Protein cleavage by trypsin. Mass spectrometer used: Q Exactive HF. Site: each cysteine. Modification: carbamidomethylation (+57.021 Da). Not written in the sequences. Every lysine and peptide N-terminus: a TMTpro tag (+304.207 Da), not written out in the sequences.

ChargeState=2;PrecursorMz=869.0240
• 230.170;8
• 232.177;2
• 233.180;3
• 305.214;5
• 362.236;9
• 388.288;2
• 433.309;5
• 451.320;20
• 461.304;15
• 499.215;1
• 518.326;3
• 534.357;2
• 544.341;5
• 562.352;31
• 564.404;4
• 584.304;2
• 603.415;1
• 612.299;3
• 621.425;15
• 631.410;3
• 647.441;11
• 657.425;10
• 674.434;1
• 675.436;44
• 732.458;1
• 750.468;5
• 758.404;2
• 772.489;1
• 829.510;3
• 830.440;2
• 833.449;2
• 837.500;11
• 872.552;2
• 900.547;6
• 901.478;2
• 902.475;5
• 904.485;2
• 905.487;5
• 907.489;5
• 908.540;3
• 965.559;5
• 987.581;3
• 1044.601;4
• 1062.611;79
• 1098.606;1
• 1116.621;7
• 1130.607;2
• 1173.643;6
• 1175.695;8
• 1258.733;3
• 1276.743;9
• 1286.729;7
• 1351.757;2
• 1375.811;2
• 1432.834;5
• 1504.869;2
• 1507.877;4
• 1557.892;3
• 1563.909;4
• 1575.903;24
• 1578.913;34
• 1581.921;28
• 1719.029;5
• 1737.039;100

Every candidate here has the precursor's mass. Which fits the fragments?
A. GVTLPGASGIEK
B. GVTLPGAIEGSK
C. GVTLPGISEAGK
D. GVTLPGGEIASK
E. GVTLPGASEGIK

Answer: E
The b and y ions that match come to 19 for A, 16 for B, 14 for C, 14 for D and 22 for E.

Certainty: almost certain
Annotated peaks: 1737.039 -> precursor, 1062.611 -> y8, 675.436 -> b4, 562.352 -> b3, 451.320 -> y1, 461.304 -> b2, 621.425 -> y3, 837.500 -> y5, 647.441 -> a4, 657.425 -> b4-H2O, 1276.743 -> y10, 362.236 -> b1, 1175.695 -> y9, 1286.729 -> b11, 1116.621 -> b9, 900.547 -> b7, 1173.643 -> b10, 750.468 -> y4, 965.559 -> y7, 433.309 -> a2, 544.341 -> b3-H2O, 305.214 -> cleaved tag, 1044.601 -> y8-H2O, 564.404 -> y2, 987.581 -> b8, 829.510 -> b6, 1258.733 -> y10-H2O, 908.540 -> y6, 872.552 -> a7, 534.357 -> a3, 1375.811 -> y11, 1098.606 -> b9-H2O, 772.489 -> b5, 603.415 -> y3-H2O, 499.215 -> int. PGASEG, 732.458 -> y4-H2O